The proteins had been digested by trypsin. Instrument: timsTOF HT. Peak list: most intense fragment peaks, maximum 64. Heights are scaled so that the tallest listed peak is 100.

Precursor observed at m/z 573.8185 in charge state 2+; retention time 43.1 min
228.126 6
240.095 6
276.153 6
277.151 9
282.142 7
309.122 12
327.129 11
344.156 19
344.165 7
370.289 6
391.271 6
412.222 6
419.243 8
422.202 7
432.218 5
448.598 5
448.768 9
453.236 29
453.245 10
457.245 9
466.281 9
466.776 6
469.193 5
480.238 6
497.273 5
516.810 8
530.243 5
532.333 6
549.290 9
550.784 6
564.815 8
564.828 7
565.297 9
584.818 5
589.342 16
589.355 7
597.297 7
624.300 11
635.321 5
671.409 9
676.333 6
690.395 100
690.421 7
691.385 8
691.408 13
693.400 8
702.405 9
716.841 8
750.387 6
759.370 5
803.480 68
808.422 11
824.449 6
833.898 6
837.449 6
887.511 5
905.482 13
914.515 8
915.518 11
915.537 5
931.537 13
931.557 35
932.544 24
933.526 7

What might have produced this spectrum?
TNQITGILMR (99%)

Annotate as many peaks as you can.
b3-NH3 (327.129); b3 (344.156); y3 (419.243); p-H2O^2 (564.815); b6-H2O (597.297); y6 (690.395); y7 (803.480); b8-NH3 (824.449); y8-NH3 (914.515); y8 (931.537)

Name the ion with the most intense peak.
m/z 690.395: y6, the last 6 residues (TGILMR), charge 1+.

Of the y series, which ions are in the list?
y3, y6, y7 and y8.

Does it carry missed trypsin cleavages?
None.

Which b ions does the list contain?
b3.